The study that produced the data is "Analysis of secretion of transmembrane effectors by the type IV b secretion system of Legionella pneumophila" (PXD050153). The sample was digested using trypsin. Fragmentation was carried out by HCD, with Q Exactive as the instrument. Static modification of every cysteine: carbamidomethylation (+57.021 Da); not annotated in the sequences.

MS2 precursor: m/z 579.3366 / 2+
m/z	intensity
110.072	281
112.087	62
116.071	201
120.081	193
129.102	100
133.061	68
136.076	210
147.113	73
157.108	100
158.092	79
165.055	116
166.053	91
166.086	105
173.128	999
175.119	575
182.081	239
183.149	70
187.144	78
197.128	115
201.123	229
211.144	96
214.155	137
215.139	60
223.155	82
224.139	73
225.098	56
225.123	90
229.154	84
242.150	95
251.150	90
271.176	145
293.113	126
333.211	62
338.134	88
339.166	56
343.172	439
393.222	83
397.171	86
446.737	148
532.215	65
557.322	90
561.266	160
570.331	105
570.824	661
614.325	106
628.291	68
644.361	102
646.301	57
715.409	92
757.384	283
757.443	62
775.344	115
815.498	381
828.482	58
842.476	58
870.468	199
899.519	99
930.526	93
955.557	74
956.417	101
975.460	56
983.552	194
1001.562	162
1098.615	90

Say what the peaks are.
- y1 +R, 175.119
- y7, 815.498
- y8 +D, 930.526
- y9 +A, 1001.562
- b3 +RAD, 343.172
- b6 +TVA, 614.325
- b7 +E[Methyl], 757.384
- b8 +I, 870.468
- b9 +L, 983.552
- y1-18, 157.108
- y1-17, 158.092
- y2-17, 271.176
- a8, 842.476
- a9, 955.557
- p-18(2+), 570.331
- p-17(2+), 570.824
- imm R-17, 112.087

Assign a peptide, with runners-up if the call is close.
{"RADTVAE[Methyl]ILR": "high"}